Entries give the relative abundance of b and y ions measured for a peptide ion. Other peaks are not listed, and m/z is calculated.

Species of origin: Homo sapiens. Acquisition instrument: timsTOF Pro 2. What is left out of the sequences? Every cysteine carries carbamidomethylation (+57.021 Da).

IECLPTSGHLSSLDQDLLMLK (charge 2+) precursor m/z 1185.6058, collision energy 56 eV
mass=260.197, intensity=999, id=y2
mass=504.321, intensity=329, id=y4
mass=613.301, intensity=677, id=b5
mass=975.518, intensity=500, id=y8
mass=995.461, intensity=209, id=b9
mass=1262.666, intensity=576, id=y11
mass=1375.750, intensity=683, id=y12

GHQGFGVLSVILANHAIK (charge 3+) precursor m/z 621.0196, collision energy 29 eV
mass=323.146, intensity=390, id=b3
mass=331.234, intensity=346, id=y3
mass=342.167, intensity=438, id=b7^2
mass=383.732, intensity=615, id=y7^2
mass=398.709, intensity=567, id=b8^2
mass=440.274, intensity=521, id=y8^2
mass=442.225, intensity=392, id=b9^2
mass=468.293, intensity=354, id=y4
mass=489.808, intensity=416, id=y9^2
mass=491.759, intensity=588, id=b10^2
mass=527.236, intensity=27, id=b5
mass=533.324, intensity=107, id=y10^2
mass=548.301, intensity=470, id=b11^2
mass=582.336, intensity=505, id=y5
mass=584.258, intensity=140, id=b6
mass=604.843, intensity=440, id=b12^2
mass=640.362, intensity=263, id=b13^2
mass=653.373, intensity=999, id=y6
mass=667.911, intensity=295, id=y13^2
mass=683.326, intensity=298, id=b7
mass=765.912, intensity=561, id=b15^2
mass=766.457, intensity=739, id=y7
mass=769.956, intensity=344, id=y15^2
mass=796.410, intensity=483, id=b8
mass=801.431, intensity=376, id=b16^2
mass=833.986, intensity=362, id=y16^2
mass=857.973, intensity=601, id=b17^2
mass=879.541, intensity=295, id=y8
mass=883.442, intensity=717, id=b9
mass=902.515, intensity=215, id=y17^2
mass=978.609, intensity=175, id=y9
mass=982.510, intensity=346, id=b10
mass=1065.641, intensity=223, id=y10
mass=1095.595, intensity=465, id=b11
mass=1178.726, intensity=172, id=y11
mass=1208.679, intensity=244, id=b12
mass=1277.794, intensity=269, id=y12
mass=1393.759, intensity=89, id=b14

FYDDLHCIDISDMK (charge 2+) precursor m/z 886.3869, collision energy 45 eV
mass=278.153, intensity=298, id=y2
mass=311.139, intensity=294, id=b2
mass=393.180, intensity=999, id=y3
mass=480.212, intensity=585, id=y4
mass=541.193, intensity=365, id=b4
mass=593.296, intensity=310, id=y5
mass=654.277, intensity=423, id=b5
mass=708.323, intensity=200, id=y6
mass=791.336, intensity=194, id=b6
mass=821.407, intensity=268, id=y7
mass=951.367, intensity=278, id=b7
mass=981.438, intensity=136, id=y8
mass=1064.451, intensity=165, id=b8
mass=1118.497, intensity=514, id=y9
mass=1179.478, intensity=171, id=b9
mass=1346.608, intensity=188, id=y11
mass=1379.594, intensity=200, id=b11

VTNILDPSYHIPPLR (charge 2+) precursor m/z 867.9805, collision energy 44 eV
mass=315.166, intensity=608, id=b3
mass=385.256, intensity=604, id=y3
mass=428.250, intensity=504, id=b4
mass=482.309, intensity=999, id=y4
mass=595.393, intensity=318, id=y5
mass=656.361, intensity=277, id=b6
mass=732.452, intensity=395, id=y6
mass=753.414, intensity=114, id=b7
mass=895.515, intensity=182, id=y7
mass=1079.600, intensity=368, id=y9
mass=1140.568, intensity=209, id=b10
mass=1194.627, intensity=363, id=y10
mass=1253.652, intensity=200, id=b11
mass=1307.711, intensity=304, id=y11
mass=1420.795, intensity=204, id=y12

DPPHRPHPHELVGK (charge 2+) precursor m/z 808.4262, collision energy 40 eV
mass=303.203, intensity=464, id=y3
mass=416.287, intensity=648, id=y4
mass=603.300, intensity=999, id=b5
mass=682.388, intensity=403, id=y6
mass=779.441, intensity=219, id=y7
mass=837.411, intensity=403, id=b7
mass=916.500, intensity=500, id=y8
mass=1013.553, intensity=745, id=y9
mass=1071.523, intensity=403, id=b9

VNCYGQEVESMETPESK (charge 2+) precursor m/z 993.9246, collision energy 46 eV
mass=374.149, intensity=432, id=b3
mass=460.240, intensity=831, id=y4
mass=537.213, intensity=593, id=b4
mass=561.288, intensity=967, id=y5
mass=690.330, intensity=438, id=y6
mass=722.293, intensity=722, id=b6
mass=821.371, intensity=284, id=y7
mass=851.335, intensity=606, id=b7
mass=908.403, intensity=999, id=y8
mass=950.404, intensity=496, id=b8
mass=1037.446, intensity=528, id=y9
mass=1136.514, intensity=335, id=y10
mass=1265.557, intensity=155, id=y11
mass=1450.637, intensity=567, id=y13